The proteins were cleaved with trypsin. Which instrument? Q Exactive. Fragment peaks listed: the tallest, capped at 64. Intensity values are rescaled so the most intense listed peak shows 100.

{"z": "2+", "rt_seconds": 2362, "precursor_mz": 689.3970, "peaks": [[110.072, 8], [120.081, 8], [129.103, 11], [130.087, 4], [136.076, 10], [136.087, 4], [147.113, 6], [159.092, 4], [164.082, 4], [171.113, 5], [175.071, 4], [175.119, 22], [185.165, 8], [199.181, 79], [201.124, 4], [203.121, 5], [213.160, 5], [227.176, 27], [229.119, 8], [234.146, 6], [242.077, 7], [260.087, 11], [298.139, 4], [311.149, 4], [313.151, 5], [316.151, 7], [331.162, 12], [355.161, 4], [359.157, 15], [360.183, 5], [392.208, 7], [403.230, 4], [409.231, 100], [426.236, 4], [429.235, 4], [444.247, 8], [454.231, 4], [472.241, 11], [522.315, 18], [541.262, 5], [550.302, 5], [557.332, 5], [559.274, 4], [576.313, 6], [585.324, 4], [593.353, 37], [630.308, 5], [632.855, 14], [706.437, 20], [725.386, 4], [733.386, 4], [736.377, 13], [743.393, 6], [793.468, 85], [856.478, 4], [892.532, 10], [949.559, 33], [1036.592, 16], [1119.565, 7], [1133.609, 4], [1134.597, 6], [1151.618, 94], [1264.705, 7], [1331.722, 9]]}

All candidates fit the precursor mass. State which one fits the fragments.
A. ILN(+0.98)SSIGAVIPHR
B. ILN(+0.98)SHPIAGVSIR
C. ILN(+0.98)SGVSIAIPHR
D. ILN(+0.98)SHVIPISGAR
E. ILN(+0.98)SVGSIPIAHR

Selected: C, ILN(+0.98)SGVSIAIPHR. Matches among the b and y ions: 12 for A, 9 for B, 17 for C, 9 for D and 13 for E.

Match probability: 0.99
Fragment ions:
110.072,immonium H
175.119,y1+
199.181,a2+
201.124,internal SI
227.176,b2+
229.119,internal LN(+0.98)
242.077,internal N(+0.98)SG-H2O
260.087,internal N(+0.98)SG
298.139,internal LN(+0.98)S-H2O
316.151,internal LN(+0.98)S
331.162,internal SGVS
359.157,internal N(+0.98)SGV
392.208,y3-NH3+
409.231,y3+
429.235,b4+
522.315,y4+
557.332,a6+
576.313,y11++
585.324,b6+
593.353,y5+
632.855,y12++
706.437,y6+
793.468,y7+
856.478,b9+
892.532,y8+
949.559,y9+
1036.592,y10+
1133.609,y11-H2O+
1134.597,y11-NH3+
1151.618,y11+
1264.705,y12+